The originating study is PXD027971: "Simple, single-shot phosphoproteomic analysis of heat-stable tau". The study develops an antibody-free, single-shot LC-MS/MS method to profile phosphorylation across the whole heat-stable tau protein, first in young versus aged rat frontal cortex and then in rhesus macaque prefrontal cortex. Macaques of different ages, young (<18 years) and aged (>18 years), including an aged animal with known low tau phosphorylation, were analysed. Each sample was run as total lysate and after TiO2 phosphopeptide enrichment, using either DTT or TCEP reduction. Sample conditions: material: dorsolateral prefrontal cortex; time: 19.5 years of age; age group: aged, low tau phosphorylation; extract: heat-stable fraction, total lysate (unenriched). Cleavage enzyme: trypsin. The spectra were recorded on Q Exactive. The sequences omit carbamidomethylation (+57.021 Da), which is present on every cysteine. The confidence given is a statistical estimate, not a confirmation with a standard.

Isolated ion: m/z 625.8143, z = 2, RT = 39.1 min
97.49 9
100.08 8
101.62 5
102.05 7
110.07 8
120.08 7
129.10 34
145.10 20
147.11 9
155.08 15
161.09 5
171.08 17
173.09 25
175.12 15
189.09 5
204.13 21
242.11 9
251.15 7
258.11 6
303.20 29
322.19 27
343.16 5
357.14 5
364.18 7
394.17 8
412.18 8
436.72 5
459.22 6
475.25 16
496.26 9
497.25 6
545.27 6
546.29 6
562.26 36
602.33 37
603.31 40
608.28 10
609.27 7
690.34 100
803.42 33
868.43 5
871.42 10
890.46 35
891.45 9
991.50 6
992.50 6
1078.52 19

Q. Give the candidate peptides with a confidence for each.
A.
1. ATSTSISGAGDVGK - confident

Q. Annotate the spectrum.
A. {"129.10": "y1-H2O", "145.10": "a2", "147.11": "y1", "155.08": "b2-H2O", "161.09": "internal TS-CO", "171.08": "internal TS-H2O", "173.09": "b2", "189.09": "internal TS", "204.13": "y2", "242.11": "b3-H2O", "303.20": "y3", "343.16": "b4-H2O", "436.72": "y10-H2O²⁺", "475.25": "y5", "496.26": "y11²⁺", "546.29": "y6", "603.31": "y7", "690.34": "y8", "803.42": "y9", "890.46": "y10", "991.50": "y11", "992.50": "y11+i", "1078.52": "y12"}

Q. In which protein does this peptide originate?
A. MAP7 domain containing 2 (MAP7D2, F7B4Y3, Macaca mulatta), residues 269 to 282; it is shared, with other genes numbering 1.

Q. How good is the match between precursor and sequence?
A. Referenced to the computed m/z of 625.8148, the error is -0.8 ppm.

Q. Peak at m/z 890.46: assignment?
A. The signal at m/z 890.46 is annotated y10: the last 10 residues (SISGAGDVGK), charge 1+.

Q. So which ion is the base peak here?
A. The annotation at m/z 690.34 is y8, which stands for the last 8 residues (SGAGDVGK), charge 1+.